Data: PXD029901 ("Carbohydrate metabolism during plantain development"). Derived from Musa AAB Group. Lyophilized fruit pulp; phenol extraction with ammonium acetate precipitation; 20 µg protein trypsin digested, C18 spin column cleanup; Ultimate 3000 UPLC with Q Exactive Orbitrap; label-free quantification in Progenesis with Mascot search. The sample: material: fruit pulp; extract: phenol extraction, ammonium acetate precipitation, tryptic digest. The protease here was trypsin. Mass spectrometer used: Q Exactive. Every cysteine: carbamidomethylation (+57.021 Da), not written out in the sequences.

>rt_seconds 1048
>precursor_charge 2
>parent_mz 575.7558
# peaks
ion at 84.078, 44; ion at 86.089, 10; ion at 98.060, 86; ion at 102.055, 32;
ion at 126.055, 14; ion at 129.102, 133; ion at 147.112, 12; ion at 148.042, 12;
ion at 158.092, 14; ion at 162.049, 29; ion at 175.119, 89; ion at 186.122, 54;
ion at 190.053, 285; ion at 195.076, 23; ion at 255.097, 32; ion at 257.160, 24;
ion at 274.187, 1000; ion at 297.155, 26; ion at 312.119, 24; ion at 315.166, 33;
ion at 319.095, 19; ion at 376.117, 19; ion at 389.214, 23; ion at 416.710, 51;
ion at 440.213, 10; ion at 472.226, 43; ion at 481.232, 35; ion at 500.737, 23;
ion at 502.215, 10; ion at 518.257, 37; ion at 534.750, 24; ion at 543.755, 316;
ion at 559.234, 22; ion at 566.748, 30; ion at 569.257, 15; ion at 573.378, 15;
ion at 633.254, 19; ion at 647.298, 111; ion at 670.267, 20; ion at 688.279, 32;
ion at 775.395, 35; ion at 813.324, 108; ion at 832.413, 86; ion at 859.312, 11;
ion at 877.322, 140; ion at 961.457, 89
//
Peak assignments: {"y2": 274.19, "p-64(2+)": 543.76, "b1": 190.05, "b7": 877.32, "y5": 647.30, "b7-64": 813.32, "y8": 961.46, "y1": 175.12, "y7": 832.41, "internal GK": 186.12, "y7(2+)": 416.71, "y8-18(2+)": 472.23, "y4": 518.26, "y8(2+)": 481.23, "y6": 775.40, "internal EGK": 315.17, "b2-64": 255.10, "imm. E": 102.06, "p-18(2+)": 566.75, "internal EGK-18": 297.16, "b3-64": 312.12, "y2-17": 257.16, "y3": 389.21, "b3": 376.12, "b5": 633.25, "b2": 319.10, "b5-64": 569.26, "y1-17": 158.09, "b7-18": 859.31, "b4-64": 440.21, "internal KEED": 502.22}
Putative IDs:
  (ac)-M(ox)EGKEEDVR [almost certain]
PTMs: acetylation on the N-terminus and oxidation on M1; Chemical formula: C45H75N13O20S; Calculated mass: 1149.4972 Da; Matched intensity: 85%; Cleavages seen: 8 of 8; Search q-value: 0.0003; Observed mass: 1149.497 Da; Order taken from the database: none